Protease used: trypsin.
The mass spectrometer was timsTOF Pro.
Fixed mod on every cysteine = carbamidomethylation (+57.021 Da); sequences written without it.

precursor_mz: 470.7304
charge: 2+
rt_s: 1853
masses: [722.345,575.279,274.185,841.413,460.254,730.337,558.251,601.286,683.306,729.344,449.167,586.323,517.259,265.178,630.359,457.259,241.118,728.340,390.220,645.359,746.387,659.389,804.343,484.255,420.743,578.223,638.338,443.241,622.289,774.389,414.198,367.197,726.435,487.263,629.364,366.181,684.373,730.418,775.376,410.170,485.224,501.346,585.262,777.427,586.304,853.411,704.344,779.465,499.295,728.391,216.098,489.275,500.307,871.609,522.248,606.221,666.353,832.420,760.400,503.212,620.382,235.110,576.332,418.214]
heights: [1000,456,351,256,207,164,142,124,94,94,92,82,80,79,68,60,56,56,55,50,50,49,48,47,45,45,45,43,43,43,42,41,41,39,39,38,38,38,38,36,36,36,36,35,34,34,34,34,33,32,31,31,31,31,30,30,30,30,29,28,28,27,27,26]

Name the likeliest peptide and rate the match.
* AFFDADVR - secure, 99%

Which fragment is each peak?
722.345 y6+ | 575.279 y5+ | 274.185 y2+ | 460.254 y4+ | 558.251 y5-NH3+ | 449.167 internal FDAD | 366.181 b3+ | 410.170 internal FFD | 704.344 y6-H2O+

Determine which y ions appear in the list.
y2, y4, y5 and y6.

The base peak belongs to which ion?
That peak, m/z 722.345, is y6+: the last 6 residues (FDADVR), charge 1+.